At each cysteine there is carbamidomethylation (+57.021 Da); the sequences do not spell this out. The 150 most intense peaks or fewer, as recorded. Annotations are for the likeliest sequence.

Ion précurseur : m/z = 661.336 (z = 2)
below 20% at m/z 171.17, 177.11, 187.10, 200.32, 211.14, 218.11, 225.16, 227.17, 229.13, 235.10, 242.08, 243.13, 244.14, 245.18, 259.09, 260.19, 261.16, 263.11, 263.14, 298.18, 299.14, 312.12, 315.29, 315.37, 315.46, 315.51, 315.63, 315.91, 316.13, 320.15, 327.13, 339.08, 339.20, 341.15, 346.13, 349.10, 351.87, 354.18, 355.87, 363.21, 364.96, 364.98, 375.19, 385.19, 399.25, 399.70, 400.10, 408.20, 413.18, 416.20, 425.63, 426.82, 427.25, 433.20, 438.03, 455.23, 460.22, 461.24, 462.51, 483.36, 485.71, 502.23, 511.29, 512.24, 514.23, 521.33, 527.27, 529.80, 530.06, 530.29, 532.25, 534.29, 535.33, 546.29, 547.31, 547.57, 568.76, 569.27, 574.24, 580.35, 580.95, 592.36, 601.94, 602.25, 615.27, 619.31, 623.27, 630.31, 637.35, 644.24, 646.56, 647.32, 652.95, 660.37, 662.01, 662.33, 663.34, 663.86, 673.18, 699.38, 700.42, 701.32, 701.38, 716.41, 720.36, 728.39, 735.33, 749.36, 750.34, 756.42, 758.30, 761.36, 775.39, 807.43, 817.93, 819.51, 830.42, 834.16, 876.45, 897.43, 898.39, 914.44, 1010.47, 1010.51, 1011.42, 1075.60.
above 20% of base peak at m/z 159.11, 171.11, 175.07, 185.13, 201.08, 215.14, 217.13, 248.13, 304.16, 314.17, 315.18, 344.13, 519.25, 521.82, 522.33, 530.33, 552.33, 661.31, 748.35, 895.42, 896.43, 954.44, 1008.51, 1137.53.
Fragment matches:
mz,ion
304.16,y2 +ER
433.20,y3 +E
546.29,y4 +L
748.35,y6 +SD
895.42,y7 +F
1008.51,y8 +L
1137.53,y9 +E
185.13,b2 +IA
314.17,b3 +E
427.25,b4 +L
461.24,int AELF
896.43,y7+i
897.43,y7+2i
ID: IAELFSDLEER
Chance of being right: 99%
Formula: C58H92N14O21
Monoisotopic mass: 1320.6561 Da
Matched intensity: 21%
Bond coverage: 7 of 10
Observed mass: 1320.657 Da

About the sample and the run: The sample: treatment: no microcystin-LR. Proteins were proteolysed with trypsin.